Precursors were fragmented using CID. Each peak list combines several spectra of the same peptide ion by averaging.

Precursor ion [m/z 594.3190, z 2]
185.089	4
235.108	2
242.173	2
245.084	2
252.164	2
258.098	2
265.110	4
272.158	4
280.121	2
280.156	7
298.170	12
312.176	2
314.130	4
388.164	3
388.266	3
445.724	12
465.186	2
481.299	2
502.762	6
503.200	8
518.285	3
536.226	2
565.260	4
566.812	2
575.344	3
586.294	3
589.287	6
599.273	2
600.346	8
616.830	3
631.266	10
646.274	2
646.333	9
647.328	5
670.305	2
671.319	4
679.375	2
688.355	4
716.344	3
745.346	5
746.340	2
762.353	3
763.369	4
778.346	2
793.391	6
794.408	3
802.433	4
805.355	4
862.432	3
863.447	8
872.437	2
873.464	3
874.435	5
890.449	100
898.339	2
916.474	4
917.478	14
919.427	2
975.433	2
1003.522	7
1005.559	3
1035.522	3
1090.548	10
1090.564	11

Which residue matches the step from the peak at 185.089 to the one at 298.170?
The gap amounts to 113.081; the matching residue is leucine or isoleucine (L/I) at residue mass 113.084.

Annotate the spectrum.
{"646.333": "y5", "793.391": "y6", "890.449": "y7", "445.724": "y7++", "1003.522": "y8", "1090.564": "y9", "185.089": "b2", "298.170": "b3", "671.319": "b6", "872.437": "y7-H2O", "280.156": "b3-H2O", "503.200": "int(PFEE)", "631.266": "int(PFEEQ)", "647.328": "y5 iso1", "794.408": "y6 iso1"}

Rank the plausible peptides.
PSIPFEEQLK
Assignment confidence: 99%
Other contenders: nothing close

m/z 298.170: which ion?
The ion at m/z 298.170 is b3, corresponding to the first 3 residues (PSI), charge 1+.

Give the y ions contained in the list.
y5, y6, y7, y8 and y9.

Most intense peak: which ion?
The peak at m/z 890.449 belongs to y7, i.e. the last 7 residues (PFEEQLK), charge 1+.